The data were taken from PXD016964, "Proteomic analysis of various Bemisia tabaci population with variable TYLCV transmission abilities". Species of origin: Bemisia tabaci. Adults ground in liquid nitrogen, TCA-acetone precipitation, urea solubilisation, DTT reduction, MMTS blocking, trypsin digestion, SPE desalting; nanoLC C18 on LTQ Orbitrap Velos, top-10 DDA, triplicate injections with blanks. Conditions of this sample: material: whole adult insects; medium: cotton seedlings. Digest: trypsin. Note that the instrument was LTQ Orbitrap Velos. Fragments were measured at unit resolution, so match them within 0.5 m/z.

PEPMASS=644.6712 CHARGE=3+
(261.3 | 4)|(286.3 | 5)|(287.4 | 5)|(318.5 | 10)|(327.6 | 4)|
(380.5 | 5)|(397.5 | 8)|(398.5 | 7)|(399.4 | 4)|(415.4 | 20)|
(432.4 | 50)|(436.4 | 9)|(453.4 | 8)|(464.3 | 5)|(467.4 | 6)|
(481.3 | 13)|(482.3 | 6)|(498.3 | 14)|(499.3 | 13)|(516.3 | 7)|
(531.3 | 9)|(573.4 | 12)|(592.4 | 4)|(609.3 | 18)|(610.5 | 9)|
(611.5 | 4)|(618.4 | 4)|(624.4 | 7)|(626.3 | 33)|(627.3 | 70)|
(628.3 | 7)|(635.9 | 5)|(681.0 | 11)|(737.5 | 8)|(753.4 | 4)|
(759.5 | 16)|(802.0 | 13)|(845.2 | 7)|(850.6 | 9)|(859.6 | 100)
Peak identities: y8²⁺ (467.4), y15³⁺ (573.4), y5 (618.4), y11²⁺ (624.4), y12²⁺ (681.0), y13²⁺ (737.5), y14²⁺ (802.0), y15-H2O²⁺ (850.6), y15²⁺ (859.6)
Rank 1: TIDELIKADAEDDSLRK (0.90)
Modifications: none | Matched intensity: 31% | From protein: Rho GDP-dissociation inhibitor 3 (BEMITA_LOCUS4574, A0A9P0EZA9) | Organism: Bemisia tabaci | Residues the ladder does not order: T1-I2, K7-D9, A10-D12, D13-K17